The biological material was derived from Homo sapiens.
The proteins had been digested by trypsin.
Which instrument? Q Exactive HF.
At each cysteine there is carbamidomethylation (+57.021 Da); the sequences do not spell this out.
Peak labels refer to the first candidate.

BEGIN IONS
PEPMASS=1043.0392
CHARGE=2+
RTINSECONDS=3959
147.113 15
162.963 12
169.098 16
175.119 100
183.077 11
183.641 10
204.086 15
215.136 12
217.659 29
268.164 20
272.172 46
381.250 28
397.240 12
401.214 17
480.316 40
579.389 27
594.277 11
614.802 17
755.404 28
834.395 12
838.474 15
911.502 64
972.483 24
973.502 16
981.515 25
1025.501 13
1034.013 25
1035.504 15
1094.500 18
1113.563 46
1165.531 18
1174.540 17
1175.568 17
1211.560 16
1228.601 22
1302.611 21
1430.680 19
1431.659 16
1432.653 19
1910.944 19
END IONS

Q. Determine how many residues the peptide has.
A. 19 residues long.

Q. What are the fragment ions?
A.
175.119 → y1 +R
401.214 → y3 +PE
755.404 → y7
911.502 → y8 +R
1113.563 → y10 +SD
1228.601 → y11 +D
614.802 → y11^2
169.098 → b2 +AP
268.164 → b3 +V
381.250 → b4 +L
480.316 → b5 +V
579.389 → b6 +V
1174.540 → b11
1910.944 → b18
1211.560 → y11-17
1034.013 → precursor-18^2

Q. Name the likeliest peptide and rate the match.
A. APVLVVYDDSDRPSGIPER 99%

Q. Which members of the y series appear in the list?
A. y1, y3, y7, y8, y10 and y11.

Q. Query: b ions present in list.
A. b2, b3, b4, b5, b6, b11 and b18.

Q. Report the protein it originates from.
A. Immunoglobulin lambda variable 3-21 (IGLV3-21, P80748), residues 61 to 79.